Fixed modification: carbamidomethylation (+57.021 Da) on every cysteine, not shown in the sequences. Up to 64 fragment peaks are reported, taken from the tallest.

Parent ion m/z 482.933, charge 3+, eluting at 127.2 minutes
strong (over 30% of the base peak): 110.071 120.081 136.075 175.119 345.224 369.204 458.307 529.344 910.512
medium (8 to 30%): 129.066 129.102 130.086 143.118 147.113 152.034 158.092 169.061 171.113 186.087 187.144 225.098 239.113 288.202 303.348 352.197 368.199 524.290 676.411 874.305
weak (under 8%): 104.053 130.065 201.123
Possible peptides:
1) GQTIHSFFALGIR [99%]
Molecular formula: C67H103N19O17; Calculated monoisotopic mass: 1445.7779 Da; Bond coverage: 9 of 12; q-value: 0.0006; Order not fixed by the main ion series: G1-Q2, T3-I4, S6-F7
Peak labels: imm. H 110.071; imm. F 120.081; LG-CO internal 143.118; a2 158.092; b2-NH3 169.061; LG internal 171.113; y1 175.119; b2 186.087; HS internal 225.098; y2 288.202; y3 345.224; TIH internal 352.197; y4 458.307; y9++ 524.290; y5 529.344; y6 676.411; y8 910.512

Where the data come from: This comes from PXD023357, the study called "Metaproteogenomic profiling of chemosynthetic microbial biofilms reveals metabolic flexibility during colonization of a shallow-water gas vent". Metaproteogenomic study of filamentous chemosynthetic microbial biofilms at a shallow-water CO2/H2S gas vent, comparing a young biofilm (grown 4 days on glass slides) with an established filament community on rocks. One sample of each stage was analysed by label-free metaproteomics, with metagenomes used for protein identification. Conditions of this sample: organism: microbial mat metagenome (Epsilon- and Gammaproteobacteria); material: filamentous microbial biofilm; setting: shallow-water marine gas vent, about 3 m depth; extract: total protein, Laemmli buffer and urea, in-gel trypsin digest; method: label-free nanoLC-MS/MS, C18, Q Exactive HF, data-dependent acquisition. Cleavage enzyme: trypsin.